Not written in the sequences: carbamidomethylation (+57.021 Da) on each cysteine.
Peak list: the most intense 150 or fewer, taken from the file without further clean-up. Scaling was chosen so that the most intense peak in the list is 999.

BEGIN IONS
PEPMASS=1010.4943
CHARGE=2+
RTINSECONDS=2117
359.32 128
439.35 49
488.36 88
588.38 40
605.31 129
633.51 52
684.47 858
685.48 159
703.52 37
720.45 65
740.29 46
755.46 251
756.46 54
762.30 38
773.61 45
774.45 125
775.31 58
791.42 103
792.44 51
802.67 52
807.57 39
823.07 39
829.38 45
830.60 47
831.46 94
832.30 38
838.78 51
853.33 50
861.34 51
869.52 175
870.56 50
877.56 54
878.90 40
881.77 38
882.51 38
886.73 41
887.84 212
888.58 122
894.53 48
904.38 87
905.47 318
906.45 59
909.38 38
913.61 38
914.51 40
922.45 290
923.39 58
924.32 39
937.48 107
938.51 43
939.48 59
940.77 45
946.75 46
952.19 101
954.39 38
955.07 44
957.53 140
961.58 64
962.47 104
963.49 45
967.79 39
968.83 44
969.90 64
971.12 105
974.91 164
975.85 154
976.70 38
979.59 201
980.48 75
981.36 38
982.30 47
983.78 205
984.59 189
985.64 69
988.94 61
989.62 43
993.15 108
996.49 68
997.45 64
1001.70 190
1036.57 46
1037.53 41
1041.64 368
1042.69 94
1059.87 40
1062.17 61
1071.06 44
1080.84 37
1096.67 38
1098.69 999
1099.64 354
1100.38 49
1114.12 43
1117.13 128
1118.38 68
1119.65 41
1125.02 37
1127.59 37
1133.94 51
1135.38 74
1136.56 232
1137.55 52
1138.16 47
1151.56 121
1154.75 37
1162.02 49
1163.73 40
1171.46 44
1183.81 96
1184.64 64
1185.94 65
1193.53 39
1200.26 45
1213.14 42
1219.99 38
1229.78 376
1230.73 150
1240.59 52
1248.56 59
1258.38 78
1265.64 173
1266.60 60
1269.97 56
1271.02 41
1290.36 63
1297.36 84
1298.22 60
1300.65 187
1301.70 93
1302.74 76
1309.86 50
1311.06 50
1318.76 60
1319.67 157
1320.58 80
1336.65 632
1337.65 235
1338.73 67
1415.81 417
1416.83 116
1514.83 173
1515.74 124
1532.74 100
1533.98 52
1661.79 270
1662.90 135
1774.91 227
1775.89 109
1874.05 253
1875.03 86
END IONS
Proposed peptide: MNIFVDAMGGDNAPVEIVK
Conf.: 99%
Elemental formula: C88H142N22O28S2
Precursor error: -3.2 ppm
Intensity explained: 63%
Bond coverage: 14 of 18
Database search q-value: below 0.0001
Protein: Phosphate acyltransferase (plsX, A0ABT5UUI9)
Protein's organism: Eubacterium limosum
Observed mass: 2018.974 Da
Peak labels:
359.32: y3 or b3
488.36: y4 or b4-H2O
588.38: b5-NH3
605.31: b5
684.47: y6
685.48: y6+i
720.45: b6
755.46: y7
756.46: y7+i
774.45: b7-NH3
775.31: b7-NH3+i
791.42: b7
792.44: b7+i
831.46: y16^2
869.52: y8
870.56: y8+i
894.53: a8
904.38: b8-H2O
905.47: b8-NH3
906.45: b8-NH3+i
922.45: b8
923.39: b8+i
961.58: b9-H2O
962.47: b9-NH3
963.49: b9-NH3+i
979.59: b9
980.48: b9+i
984.59: y9
985.64: y9+i
1001.70: parent-H2O^2
1036.57: b10
1041.64: y10
1042.69: y10+i
1098.69: y11
1099.64: y11+i
1151.56: b11
1229.78: y12
1230.73: y12+i
1248.56: b12-NH3
1265.64: b12
1266.60: b12+i
1300.65: y13
1301.70: y13+i
1319.67: b13-NH3
1320.58: b13-NH3+i
1336.65: b13
1337.65: b13+i
1415.81: y14
1416.83: y14+i
1514.83: y15
1532.74: b15
1661.79: b16
1662.90: b16+i
1774.91: b17 or y17
1874.05: b18
1875.03: b18+i

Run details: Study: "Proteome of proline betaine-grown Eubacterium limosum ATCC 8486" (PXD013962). In terms of species, the sample is from Eubacterium limosum. Experimental condition: strain: ATCC 8486; material: cells; medium: defined medium with 50 mM proline betaine; treatment: growth substrate proline betaine. The digest was prepared with trypsin. The mass spectrometer used for acquisition was Orbitrap Fusion. MS2 resolution: low (0.5 m/z tolerance).